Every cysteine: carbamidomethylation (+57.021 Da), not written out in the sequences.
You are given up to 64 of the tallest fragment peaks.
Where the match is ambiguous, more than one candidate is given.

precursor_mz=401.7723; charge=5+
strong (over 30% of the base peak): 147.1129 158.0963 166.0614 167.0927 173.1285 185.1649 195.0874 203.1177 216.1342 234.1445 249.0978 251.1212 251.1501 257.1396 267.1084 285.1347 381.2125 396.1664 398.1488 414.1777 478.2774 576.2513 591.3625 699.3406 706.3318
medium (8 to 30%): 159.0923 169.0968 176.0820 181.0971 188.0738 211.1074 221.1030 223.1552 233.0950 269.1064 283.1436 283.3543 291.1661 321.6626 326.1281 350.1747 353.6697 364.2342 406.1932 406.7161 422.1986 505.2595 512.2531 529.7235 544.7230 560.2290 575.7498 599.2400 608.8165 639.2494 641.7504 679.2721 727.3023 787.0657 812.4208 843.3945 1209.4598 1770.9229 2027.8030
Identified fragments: 147.1129 -> y1 | 234.1445 -> y2 | 381.2125 -> y3 | 512.2531 -> y4 | 706.3318 -> y6 | 353.6697 -> y6(2+) | 843.3945 -> y7 | 422.1986 -> y7(2+) | 575.7498 -> y9(2+) | 576.2513 -> y13(3+) | 216.1342 -> y2-18 | 251.1212 -> a2 | 326.1281 -> internal GHM | 396.1664 -> internal EHF-18 | 398.1488 -> internal MEH | 414.1777 -> internal EHF
Top candidate: FMEHFYCFHGHMFSK
Est. probability: 0.99
Modifications: only the fixed ones; Formula: C94H121N23O21S3; Share of listed intensity explained: 32%; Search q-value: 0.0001; Precursor neutral mass: 2003.825 Da; Order not shown by the fragments: F1-M2, E3-Y6, C7-F8, G10-H11

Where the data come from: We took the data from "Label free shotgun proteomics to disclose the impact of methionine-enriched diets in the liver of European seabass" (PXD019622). The biological source of the sample is Dicentrarchus labrax. Experimental condition: material: liver; time: 85 days of feeding. Enzyme: trypsin. For these measurements the instrument was Q Exactive.